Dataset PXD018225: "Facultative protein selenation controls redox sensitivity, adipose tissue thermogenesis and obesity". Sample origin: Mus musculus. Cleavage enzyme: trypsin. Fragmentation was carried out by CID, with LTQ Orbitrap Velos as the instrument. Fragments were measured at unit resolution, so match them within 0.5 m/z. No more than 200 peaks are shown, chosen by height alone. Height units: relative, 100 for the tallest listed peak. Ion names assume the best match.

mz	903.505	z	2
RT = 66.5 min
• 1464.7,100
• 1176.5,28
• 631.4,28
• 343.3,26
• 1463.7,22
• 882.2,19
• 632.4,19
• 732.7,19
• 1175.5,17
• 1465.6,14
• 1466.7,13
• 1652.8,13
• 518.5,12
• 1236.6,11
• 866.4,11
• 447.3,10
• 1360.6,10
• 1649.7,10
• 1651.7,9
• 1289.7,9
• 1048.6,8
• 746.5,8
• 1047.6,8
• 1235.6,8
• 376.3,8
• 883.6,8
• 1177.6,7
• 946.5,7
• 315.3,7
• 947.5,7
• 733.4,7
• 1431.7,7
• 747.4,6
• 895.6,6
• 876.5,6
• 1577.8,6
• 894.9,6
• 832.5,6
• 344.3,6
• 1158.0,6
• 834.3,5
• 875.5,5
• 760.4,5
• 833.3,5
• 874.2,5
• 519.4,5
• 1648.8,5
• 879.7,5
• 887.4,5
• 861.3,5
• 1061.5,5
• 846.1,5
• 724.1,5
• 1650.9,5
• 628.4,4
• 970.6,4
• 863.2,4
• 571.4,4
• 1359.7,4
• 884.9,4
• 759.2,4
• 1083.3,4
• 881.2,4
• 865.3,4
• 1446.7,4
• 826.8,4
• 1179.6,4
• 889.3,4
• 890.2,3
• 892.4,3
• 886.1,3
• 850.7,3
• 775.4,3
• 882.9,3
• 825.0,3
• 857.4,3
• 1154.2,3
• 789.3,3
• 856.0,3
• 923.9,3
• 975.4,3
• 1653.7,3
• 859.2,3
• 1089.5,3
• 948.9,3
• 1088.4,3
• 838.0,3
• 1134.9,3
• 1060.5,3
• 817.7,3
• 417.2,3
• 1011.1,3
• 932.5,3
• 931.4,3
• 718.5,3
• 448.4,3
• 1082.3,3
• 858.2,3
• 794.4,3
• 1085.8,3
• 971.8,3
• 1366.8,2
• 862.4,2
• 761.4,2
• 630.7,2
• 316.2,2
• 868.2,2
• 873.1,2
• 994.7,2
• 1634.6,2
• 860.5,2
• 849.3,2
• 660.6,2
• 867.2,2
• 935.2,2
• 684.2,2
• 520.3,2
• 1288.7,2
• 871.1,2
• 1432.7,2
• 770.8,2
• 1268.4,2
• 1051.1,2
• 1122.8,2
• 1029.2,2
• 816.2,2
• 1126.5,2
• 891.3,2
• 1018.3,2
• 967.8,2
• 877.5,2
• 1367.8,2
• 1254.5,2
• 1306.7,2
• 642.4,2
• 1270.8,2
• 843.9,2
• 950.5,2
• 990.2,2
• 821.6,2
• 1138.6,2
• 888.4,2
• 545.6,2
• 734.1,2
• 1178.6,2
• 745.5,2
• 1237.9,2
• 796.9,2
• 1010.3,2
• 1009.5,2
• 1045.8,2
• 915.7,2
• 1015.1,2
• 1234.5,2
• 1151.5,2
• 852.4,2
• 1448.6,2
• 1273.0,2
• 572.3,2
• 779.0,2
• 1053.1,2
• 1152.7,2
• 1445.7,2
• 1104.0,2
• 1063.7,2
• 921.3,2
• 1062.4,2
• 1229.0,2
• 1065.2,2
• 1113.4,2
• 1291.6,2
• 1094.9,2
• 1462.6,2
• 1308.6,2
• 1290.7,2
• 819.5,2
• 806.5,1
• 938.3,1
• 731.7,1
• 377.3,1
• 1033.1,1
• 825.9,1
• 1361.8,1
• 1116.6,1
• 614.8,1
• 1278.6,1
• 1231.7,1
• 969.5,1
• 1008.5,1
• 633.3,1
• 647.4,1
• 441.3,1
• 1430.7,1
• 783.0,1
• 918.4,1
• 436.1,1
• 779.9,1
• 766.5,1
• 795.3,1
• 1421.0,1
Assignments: 315.3 = a1, 343.3 = b1, 376.3 = y1, 377.3 = y1 iso1, 447.3 = y2, 448.4 = y2 iso1, 518.5 = y3, 519.4 = y3 iso1, 571.4 = b3, 572.3 = b3 iso1, 628.4 = b4, 631.4 = y4, 732.7 = y12²⁺, 746.5 = y5, 860.5 = b6, 875.5 = y6, 931.4 = b7, 946.5 = y7, 1047.6 = y8, 1060.5 = b8, 1175.5 = b9, 1235.6 = y10, 1288.7 = b10, 1359.7 = b11, 1446.7 = y12-NH3, 1463.7 = y12
Proposed sequence: (tmt)-LPMGMTAEN(deam)LAAK(tmt)
Confidence in the match: 99%
Runners-up: none close
Modifications: a TMT 6/10/11-plex tag on the N-terminus, deamidation on N9 and a TMT 6/10/11-plex tag on K13 | Monoisotopic mass: 1804.9833 Da | Share of listed intensity explained: 24% | Protein: 3-ketoacyl-CoA thiolase, mitochondrial (Acaa2, Q8BWT1) | Protein positions: 159-171 | Taxon: Mus musculus | Order not shown by the fragments: P2-M3